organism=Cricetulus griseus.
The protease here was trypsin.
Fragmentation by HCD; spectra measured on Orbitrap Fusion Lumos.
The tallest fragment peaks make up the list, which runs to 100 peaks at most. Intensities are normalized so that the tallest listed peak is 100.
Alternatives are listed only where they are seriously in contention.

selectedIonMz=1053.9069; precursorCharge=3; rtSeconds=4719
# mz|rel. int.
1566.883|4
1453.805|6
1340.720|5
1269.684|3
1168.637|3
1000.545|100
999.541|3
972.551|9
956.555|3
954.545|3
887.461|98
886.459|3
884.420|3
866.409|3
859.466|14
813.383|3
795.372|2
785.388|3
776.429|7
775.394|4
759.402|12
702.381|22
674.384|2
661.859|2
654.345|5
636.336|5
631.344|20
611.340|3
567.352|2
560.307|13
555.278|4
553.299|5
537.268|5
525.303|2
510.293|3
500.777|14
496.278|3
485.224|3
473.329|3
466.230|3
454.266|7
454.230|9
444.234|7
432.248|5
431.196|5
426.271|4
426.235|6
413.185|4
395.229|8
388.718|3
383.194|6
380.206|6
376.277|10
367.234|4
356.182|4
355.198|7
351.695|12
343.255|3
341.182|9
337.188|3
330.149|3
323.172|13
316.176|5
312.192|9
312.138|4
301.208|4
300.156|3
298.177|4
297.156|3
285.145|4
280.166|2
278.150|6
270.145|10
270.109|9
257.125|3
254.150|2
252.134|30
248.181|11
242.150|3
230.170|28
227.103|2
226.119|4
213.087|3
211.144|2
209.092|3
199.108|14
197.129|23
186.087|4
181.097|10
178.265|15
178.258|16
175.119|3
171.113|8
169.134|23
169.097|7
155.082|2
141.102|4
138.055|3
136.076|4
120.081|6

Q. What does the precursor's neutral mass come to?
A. The m/z less the proton mass (1.00728), all multiplied by 3, is 3158.699 Da.

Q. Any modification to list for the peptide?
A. Yes, list a TMT 6/10/11-plex tag on the N-terminus.

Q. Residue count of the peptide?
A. Residues: 30.

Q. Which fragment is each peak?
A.
197.13: y2-H2O
230.17: tag ion
242.15: int(GLA)
252.13: int(PAT-H2O)
257.13: int(AGQ)
270.11: int(PDG)
270.15: int(PAT)
280.17: int(VTP-H2O)
298.18: int(VTP)
300.16: int(TPT)
301.21: b1
312.14: int(PTM-H2O)
312.19: y3
330.15: int(PTM)
341.18: int(PATA)
383.19: int(PDGL)
395.23: y4-H2O
431.20: int(PTMT)
432.25: b2
454.23: int(PDGLA)
454.27: int(PATAL)
510.29: y5
553.30: int(PDGLAV)
560.31: b3
567.35: int(PATALL)
611.34: y6
631.34: b4
674.38: a5
702.38: b5
759.40: b6
859.47: a7
887.46: b7
972.55: a8
1000.55: b8
1168.64: b10
1269.68: b11
1340.72: b12
1453.81: b13
1566.88: b14

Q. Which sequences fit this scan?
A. (+229.16)-AMQAAGQIPATALLPTMTPDGLAVTPTPVP - 99%